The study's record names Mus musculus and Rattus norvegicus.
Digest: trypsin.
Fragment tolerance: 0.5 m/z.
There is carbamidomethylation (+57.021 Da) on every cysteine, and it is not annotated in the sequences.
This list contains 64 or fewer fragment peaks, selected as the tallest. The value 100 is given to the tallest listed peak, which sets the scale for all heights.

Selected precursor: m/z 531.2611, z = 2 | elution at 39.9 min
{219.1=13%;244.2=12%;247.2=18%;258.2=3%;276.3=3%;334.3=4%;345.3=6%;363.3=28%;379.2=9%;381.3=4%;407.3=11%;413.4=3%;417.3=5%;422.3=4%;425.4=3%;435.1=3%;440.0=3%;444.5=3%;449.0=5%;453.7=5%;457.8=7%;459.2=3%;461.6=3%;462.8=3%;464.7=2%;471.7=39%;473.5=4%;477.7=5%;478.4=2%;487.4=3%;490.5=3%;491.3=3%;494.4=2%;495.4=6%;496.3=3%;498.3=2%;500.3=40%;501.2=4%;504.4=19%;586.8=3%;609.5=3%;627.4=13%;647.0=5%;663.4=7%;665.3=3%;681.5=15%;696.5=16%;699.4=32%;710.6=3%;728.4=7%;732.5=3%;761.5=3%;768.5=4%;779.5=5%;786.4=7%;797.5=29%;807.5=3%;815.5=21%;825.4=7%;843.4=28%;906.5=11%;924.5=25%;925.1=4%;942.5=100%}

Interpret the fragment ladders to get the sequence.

Taking the precursor at m/z 531.2611 with its charge of 2+, we get a neutral mass of 1060.508 Da.

Reading the y ions from the C-terminus, with water plus a proton (19.018) as the start:
y? 276.3: +257.3 = possibly A + W, or C(+57.02) + P, or E + K/Q, or R + T (order not shown)
y? 363.3: +87.0 = S
y? 627.4: +264.1 = possibly T + Y (order not shown)
y? 728.4: +101.0 = T
y? 815.5: +87.1 = S
Gap between the last y ion and the whole peptide (MH+): 246.0 = possibly D + M, or F + V, or M(+15.99) + V (order not shown)

b series, read from the N-terminus, beginning at a proton (1.007):
b2 247.2: +246.2 = possibly D + M, or F + V, or M(+15.99) + V (order not shown)
b3 334.3: +87.1 = S
b? 699.4: +365.1 = an open gap
b? 786.4: +87.0 = S
b? 843.4: +57.0 = G
b? 942.5: +99.1 = V
Last b ion to MH+ minus water: 101.0 = T

Sequence with mass gaps: [246.2]ST[264.1]SGVT.

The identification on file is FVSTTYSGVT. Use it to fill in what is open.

246.2 = FV (calculated 246.137)
264.1 = TY (calculated 264.111)
The whole peptide comes to 1060.508 Da, against 1060.508 measured.

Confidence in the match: confident, 99%
Assignments: 219.1 -> y2 or a2, 247.2 -> b2, 258.2 -> y3-H2O, 276.3 -> y3, 334.3 -> b3, 345.3 -> y4-H2O, 363.3 -> y4, 407.3 -> a4, 417.3 -> b4-H2O, 627.4 -> y6, 681.5 -> b6-H2O, 699.4 -> b6, 728.4 -> y7, 768.5 -> b7-H2O, 786.4 -> b7, 797.5 -> y8-H2O, 815.5 -> y8, 825.4 -> b8-H2O, 843.4 -> b8, 924.5 -> b9-H2O, 942.5 -> b9